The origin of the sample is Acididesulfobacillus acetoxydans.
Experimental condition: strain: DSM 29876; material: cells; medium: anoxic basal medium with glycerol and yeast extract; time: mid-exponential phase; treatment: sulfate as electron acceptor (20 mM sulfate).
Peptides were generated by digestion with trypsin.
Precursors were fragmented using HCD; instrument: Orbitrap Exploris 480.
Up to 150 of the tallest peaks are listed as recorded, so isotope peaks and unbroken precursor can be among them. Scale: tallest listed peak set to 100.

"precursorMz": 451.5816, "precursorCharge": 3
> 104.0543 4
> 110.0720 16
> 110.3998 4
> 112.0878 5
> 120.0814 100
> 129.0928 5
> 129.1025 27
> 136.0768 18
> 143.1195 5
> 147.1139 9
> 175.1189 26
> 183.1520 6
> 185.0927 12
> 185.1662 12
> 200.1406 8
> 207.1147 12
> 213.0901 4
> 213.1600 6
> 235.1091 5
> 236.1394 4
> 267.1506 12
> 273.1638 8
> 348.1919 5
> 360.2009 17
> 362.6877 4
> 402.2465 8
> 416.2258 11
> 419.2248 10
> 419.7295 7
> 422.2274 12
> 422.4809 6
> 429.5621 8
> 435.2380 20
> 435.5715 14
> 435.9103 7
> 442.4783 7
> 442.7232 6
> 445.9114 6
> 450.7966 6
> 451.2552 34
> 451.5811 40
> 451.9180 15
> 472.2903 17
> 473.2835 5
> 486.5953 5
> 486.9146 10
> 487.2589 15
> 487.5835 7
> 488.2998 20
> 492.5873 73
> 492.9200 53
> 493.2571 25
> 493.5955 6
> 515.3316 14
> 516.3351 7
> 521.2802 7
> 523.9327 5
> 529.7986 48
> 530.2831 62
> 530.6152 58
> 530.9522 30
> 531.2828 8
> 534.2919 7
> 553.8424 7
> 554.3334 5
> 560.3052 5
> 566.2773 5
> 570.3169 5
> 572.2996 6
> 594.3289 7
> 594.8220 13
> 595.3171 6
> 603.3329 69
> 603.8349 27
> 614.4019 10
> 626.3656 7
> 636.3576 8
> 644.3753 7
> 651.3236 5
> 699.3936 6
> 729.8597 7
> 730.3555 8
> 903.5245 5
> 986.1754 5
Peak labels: 120.0814: F immonium | 603.3329: y9(2+) | 529.7986: y8(2+) | 451.5811: prec(3+) | 603.8349: y9(2+) isotope | 175.1189: y1 | 488.2998: y4 | 472.2903: y7(2+) | 360.2009: y3 | 451.9180: prec(3+) isotope | 594.8220: y9-NH3(2+) | 267.1506: a2 | 521.2802: y8-NH3(2+) | 594.3289: y9-H2O(2+) | 445.9114: prec-NH3(3+) | 112.0878: R-NH3 immonium | 566.2773: b4 | 236.1394: y4-NH3(2+)
Proposed sequence: FFDRWLKGQR (very strong, 99%)
Calculated monoisotopic mass: 1351.7149 Da; Cleavages seen: 7 of 9; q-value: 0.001; Organism: Acididesulfobacillus acetoxydans; Order not fixed by the main ion series: W5-L6, G8-Q9